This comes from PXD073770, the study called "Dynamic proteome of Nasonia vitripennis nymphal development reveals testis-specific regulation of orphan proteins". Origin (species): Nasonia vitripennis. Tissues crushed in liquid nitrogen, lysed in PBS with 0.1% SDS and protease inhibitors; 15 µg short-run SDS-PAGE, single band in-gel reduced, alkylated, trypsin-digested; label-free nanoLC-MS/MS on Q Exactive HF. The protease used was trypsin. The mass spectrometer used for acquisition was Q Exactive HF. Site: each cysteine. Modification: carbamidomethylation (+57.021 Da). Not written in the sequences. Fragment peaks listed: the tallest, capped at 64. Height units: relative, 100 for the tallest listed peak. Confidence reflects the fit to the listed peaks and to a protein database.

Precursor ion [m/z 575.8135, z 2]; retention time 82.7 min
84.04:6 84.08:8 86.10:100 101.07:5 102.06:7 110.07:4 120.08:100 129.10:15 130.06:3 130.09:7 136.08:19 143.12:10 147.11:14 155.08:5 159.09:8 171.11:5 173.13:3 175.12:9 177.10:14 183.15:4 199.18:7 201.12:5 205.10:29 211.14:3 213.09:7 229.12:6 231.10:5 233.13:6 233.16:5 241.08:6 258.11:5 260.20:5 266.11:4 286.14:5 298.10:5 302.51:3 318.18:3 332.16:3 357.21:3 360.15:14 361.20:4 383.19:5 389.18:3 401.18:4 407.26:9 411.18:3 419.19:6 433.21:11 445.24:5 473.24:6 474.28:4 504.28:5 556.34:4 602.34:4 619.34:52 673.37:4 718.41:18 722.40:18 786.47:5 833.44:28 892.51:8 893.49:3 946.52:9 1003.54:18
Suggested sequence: FGLDVPDFIK (prob. 0.99)
PTMs: none | Elemental formula: C56H83N11O15 | Calculated mass: 1149.6070 Da | Error: +4.7 ppm | Bond coverage: 8 of 9 | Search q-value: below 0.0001 | From protein: AAA+ ATPase domain-containing protein (A0A7M7H7B5) | Taxon: Nasonia vitripennis | Observed mass: 1149.612 Da
Labelled peaks: {"y1": 147.11, "y2": 260.20, "y3": 407.26, "y5": 619.34, "y6": 718.41, "y7": 833.44, "y8": 946.52, "y9": 1003.54, "b2": 205.10, "b3": 318.18, "b4": 433.21, "y1-H2O": 129.10, "y1-NH3": 130.09, "y4-H2O": 504.28, "a2": 177.10, "internal GL-CO": 143.12, "internal GL": 171.11, "internal LD-CO": 201.12, "internal PD": 213.09, "internal LD": 229.12, "internal GLD": 286.14, "internal PDF": 360.15, "internal PDFI": 473.24, "K-NH3 immonium": 84.08, "L/I immonium": 86.10, "F immonium": 120.08}